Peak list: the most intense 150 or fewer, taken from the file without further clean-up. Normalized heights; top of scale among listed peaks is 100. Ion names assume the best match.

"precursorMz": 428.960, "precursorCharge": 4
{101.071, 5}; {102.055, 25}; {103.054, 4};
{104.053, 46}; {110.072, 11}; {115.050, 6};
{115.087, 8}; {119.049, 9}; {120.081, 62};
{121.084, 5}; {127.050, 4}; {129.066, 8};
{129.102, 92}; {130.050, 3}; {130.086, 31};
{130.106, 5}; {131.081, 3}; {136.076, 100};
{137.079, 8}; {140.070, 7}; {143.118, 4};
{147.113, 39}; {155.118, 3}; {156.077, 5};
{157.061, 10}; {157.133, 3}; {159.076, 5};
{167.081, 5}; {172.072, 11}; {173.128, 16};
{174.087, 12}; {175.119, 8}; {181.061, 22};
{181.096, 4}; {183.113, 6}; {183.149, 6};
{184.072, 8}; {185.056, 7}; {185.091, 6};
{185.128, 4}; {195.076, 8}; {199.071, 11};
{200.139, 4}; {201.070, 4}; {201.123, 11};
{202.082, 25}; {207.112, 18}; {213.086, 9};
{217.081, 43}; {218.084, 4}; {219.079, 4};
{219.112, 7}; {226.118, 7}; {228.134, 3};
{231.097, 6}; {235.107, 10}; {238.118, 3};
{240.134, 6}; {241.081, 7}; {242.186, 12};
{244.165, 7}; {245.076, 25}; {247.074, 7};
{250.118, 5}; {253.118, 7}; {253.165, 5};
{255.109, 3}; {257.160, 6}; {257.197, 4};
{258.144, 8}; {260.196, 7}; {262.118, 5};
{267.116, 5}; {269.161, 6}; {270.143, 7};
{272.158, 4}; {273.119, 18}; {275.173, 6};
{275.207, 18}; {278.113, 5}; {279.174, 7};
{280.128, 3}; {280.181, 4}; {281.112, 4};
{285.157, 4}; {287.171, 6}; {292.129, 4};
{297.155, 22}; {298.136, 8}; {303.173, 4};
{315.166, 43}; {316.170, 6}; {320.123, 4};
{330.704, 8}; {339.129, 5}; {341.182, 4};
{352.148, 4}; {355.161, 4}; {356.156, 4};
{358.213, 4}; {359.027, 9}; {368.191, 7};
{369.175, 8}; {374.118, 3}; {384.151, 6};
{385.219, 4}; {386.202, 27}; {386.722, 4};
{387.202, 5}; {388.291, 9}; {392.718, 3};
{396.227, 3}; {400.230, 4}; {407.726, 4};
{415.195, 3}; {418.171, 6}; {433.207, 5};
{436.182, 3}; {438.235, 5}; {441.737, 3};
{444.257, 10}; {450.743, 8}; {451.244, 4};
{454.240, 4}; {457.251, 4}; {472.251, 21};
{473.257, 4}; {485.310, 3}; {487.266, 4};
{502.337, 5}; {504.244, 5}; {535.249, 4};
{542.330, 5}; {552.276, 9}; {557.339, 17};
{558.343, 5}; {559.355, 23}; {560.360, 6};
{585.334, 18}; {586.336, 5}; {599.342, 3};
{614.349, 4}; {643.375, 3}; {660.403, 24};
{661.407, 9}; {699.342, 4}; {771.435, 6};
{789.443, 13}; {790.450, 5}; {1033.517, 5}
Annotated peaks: y1 +K 147.113; y2 +K 275.207; y3 +L 388.291; y4 +N 502.337; y5 +G 559.355; y5++ 280.181; y6 +T 660.403; y6++ 330.704; y7 +E 789.443; y9 +DE 1033.517; b2 +NS 202.082; b3 +I 315.166; b4 +A 386.202; y1-H2O 129.102; y1-NH3 130.086; y2-H2O 257.197; y4-NH3 485.310; y5-NH3 542.330; y6-NH3 643.375; y7-H2O 771.435; y8-H2O++ 450.743; b2-H2O 184.072; b2-NH3 185.056; b3-H2O 297.155; b3-NH3 298.136; b4-H2O 368.191; b4-NH3 369.175; a2 174.087; a3 287.171; int(TGN-H2O) 255.109; int(SIA) 272.158; int(TGN) 273.119; int(GNL) 285.157; int(DEE) 374.118; immonium E 102.055; immonium M 104.053; immonium Y 136.076; y1-H2O 13C 130.106; immonium Y 13C 137.079; b3 13C 316.170; b4 13C 387.202; y8-H2O++ 13C 451.244; y5 13C 560.360; y6 13C 661.407; y7 13C 790.450
Leading candidate: NSIAYMDEETGNLKK (99%)
Formula: C72H117N19O27S
Order not fixed by the main ion series: N1-S2, Y5-M6, D7-E8

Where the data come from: The sample is from Homo sapiens. Experimental condition: material: cell culture supernatant; extract: secreted protein fraction; treatment: interleukin 1-beta; method: data-dependent LC-MS/MS, Q Exactive, label-free. Proteins were proteolysed with trypsin. These are HCD spectra.